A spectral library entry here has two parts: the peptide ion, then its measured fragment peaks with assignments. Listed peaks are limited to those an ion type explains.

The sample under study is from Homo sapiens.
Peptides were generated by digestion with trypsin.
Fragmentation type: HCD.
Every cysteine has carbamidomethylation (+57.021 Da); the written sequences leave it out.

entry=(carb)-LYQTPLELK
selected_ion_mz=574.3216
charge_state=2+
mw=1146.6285
Peak	M/Z	I	Annotation
1	147.11	27	y1
2	157.10	31	b1
3	183.15	6	int. PL-CO
4	211.14	10	int. PL
5	212.10	6	int. QT-H2O
6	215.14	4	int. LE-CO
7	230.11	4	int. QT
8	243.13	5	int. LE
9	260.20	26	y2
10	292.13	34	int. YQ
11	300.19	6	y5 2+
12	320.16	11	b2
13	340.19	29	int. PLE
14	371.23	6	y3-H2O
15	389.24	8	y3
16	393.18	9	int. YQT
17	441.23	5	int. TPLE
18	453.27	19	int. PLEL
19	599.38	100	y5
20	682.41	6	y6-H2O
21	700.42	92	y6
22	810.47	29	y7-H2O
23	811.46	65	y7-NH3
24	828.49	43	y7
25	973.52	8	y8-H2O
26	991.54	68	y8
//
How sure: 0.99

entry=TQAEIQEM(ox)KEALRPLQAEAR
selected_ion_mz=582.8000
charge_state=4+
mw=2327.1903
Peak	M/Z	I	Annotation
1	173.09	6	int. AE-CO
2	175.12	5	y1
3	201.09	19	int. AE
4	202.12	4	a2
5	212.10	5	b2-H2O
6	213.09	4	b2-NH3
7	215.14	13	int. EI-CO
8	230.11	46	b2
9	242.15	6	int. IQ
10	243.13	3	int. EI
11	246.16	27	y2
12	258.11	4	int. QE
13	301.15	4	b3
14	470.77	4	y8 2+
15	510.28	4	y13 3+
16	527.31	4	y9 2+
17	553.29	11	y14 3+
18	562.83	14	y10 2+
19	574.30	4	y5
20	578.55	2	precursor-NH3 4+
21	578.80	3	precursor-NH3 4+ iso1
22	595.98	12	y15 3+
23	627.35	18	y11 2+
24	633.67	27	y16 3+
25	676.69	17	y17 3+
26	691.40	15	y12 2+
27	700.37	100	y18 3+
28	732.92	13	y13-CH4SO 2+
29	743.05	5	y19 3+
30	764.91	8	y13 2+
31	784.43	9	y7
32	797.44	18	y14-CH4SO 2+
33	829.44	18	y14 2+
34	861.47	12	y15-CH4SO 2+
35	884.95	6	y15-NH3 2+
36	893.46	12	y15 2+
37	918.01	5	y16-CH4SO 2+
38	950.01	7	y16 2+
//
How sure: 0.90

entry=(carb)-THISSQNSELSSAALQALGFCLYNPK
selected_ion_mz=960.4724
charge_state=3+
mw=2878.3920
Peak	M/Z	I	Annotation
1	147.11	4	y1
2	226.15	7	y2-H2O
3	244.17	43	y2
4	282.12	11	b2
5	313.19	10	int. ALQ
6	341.18	6	y3-NH3
7	358.21	26	y3
8	395.21	9	b3
9	521.27	11	y4
10	570.76	49	b10 2+
11	684.32	37	b13-H2O 2+
12	728.84	14	b14 2+
13	729.34	14	b14 2+ iso1
14	785.38	11	b15 2+
15	794.38	27	y6
16	884.92	46	b17 2+
17	941.46	33	y7
18	998.47	100	y8
19	1027.44	40	b9
20	1111.57	26	y9
21	1140.53	28	b10
22	1182.60	29	y10
23	1310.66	36	y11
24	1423.73	10	y12
25	1569.77	27	b15
//
How sure: 0.99

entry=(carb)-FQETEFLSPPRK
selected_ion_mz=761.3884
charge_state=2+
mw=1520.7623
Peak	M/Z	I	Annotation
1	147.11	8	y1
2	163.09	12	a1
3	173.13	4	int. LS-CO
4	191.08	12	b1
5	201.12	3	int. LS
6	230.11	3	int. QE-CO
7	258.11	14	int. QE
8	302.11	4	b2-NH3
9	303.21	3	y2
10	319.14	29	b2
11	341.14	13	int. QET-H2O
12	359.16	6	int. QET
13	400.27	7	y3
14	448.18	24	b3
15	480.29	3	y4-NH3
16	497.32	100	y4
17	531.22	25	b4-H2O
18	549.23	7	b4
19	584.35	79	y5
20	657.35	18	y11-H2O 2+
21	657.84	19	y11-NH3 2+
22	660.25	28	b5-H2O
23	666.35	14	y11 2+
24	678.28	18	b5
25	697.44	42	y6
26	752.38	5	precursor-H2O 2+
27	752.88	21	precursor-NH3 2+
28	825.34	16	b6
29	844.50	60	y7
30	973.55	48	y8
31	1074.60	62	y9
32	1185.61	6	y10-H2O
33	1203.64	55	y10
//
How sure: 0.99

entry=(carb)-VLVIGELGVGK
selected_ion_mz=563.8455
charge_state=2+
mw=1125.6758
Peak	M/Z	I	Annotation
1	143.08	36	b1
2	147.11	10	y1
3	185.16	15	int. LV-CO
4	186.12	4	y2-H2O
5	204.13	16	y2
6	213.16	9	int. LV
7	228.17	5	a2
8	256.16	100	b2
9	303.20	7	y3
10	327.24	5	a3
11	355.23	45	b3
12	357.18	5	int. GELG
13	360.22	16	y4
14	399.22	5	int. VIGE
15	473.31	7	y5
16	659.37	69	y7
17	772.46	84	y8
18	871.52	35	y9
19	984.61	19	y10
//
How sure: 0.99